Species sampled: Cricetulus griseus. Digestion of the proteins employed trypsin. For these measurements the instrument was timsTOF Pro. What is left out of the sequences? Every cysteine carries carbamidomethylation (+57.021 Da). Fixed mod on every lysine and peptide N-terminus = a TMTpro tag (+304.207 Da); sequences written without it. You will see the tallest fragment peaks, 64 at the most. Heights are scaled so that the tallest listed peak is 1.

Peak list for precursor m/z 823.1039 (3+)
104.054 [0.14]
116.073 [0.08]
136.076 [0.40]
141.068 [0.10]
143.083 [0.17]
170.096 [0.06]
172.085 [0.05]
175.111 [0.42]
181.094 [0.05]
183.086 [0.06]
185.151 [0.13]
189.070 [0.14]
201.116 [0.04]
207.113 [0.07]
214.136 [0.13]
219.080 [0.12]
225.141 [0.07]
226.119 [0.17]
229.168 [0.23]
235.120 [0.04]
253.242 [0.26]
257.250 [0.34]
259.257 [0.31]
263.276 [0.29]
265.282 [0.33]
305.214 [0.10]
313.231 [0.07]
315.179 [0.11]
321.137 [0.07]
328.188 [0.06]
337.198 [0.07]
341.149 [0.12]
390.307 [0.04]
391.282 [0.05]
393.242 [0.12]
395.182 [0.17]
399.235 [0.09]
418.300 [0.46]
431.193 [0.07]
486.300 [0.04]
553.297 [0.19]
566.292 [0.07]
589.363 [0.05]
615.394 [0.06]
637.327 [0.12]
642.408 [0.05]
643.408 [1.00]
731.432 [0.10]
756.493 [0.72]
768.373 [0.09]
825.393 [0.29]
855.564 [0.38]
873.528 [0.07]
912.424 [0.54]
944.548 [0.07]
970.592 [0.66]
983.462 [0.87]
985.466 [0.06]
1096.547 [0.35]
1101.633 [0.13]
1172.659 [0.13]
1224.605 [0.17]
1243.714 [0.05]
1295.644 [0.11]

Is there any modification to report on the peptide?
Nope.

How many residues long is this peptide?
20 residues.

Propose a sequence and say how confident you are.
1. LPQLVDMAAQIASGMAYVER	99%

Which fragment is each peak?
566.292 -> y(4) | 637.327 -> y(5) | 768.373 -> y(6) | 825.393 -> y(7) | 912.424 -> y(8) | 983.462 -> y(9) | 1096.547 -> y(10) | 1224.605 -> y(11) | 1295.644 -> y(12) | 418.300 -> b(1) | 643.408 -> b(3) | 756.493 -> b(4) | 855.564 -> b(5) | 970.592 -> b(6) | 1101.633 -> b(7) | 1172.659 -> b(8) | 1243.714 -> b(9) | 390.307 -> a(1) | 143.083 -> int. AA | 189.070 -> int. GM | 226.119 -> int. PQ | 328.188 -> int. LVD | 553.297 -> int. PQLVD | 104.054 -> immonium M | 136.076 -> immonium Y | 305.214 -> intact tag

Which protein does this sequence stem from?
Tyrosine-protein kinase (Src, A0A9J7GY37), residues 381 to 400.